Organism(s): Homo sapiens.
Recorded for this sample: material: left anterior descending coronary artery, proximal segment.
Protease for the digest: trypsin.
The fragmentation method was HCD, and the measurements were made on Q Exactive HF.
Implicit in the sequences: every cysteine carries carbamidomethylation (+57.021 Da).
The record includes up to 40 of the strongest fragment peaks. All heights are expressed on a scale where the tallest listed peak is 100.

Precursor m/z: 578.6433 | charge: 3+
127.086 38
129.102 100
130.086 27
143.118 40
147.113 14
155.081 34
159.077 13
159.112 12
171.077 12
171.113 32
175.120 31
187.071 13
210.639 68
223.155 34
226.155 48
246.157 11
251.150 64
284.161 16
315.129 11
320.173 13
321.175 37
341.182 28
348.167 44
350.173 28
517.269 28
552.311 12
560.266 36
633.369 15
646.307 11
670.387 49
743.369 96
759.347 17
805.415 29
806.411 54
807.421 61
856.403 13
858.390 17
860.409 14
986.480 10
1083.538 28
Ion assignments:
y1: 175.120
y2: 246.157
y5: 517.269
y6: 646.307
y7: 743.369
y8: 858.390
y9: 986.480
y10: 1083.538
b2: 251.150
b5: 552.311
b6-H2O: 633.369
a2: 223.155
PKD internal: 341.182
Leading candidate: HLVTTVPKDPEAAEAR (very strong)
Chemical formula: C75H124N22O25
Theoretical neutral mass: 1732.9108 Da
Intensity explained: 31%
Bond coverage: 10 of 15
Source protein: Versican core protein (VCAN, P13611)
Residues: 1415-1430
Organism: Homo sapiens
Observed mass: 1732.908 Da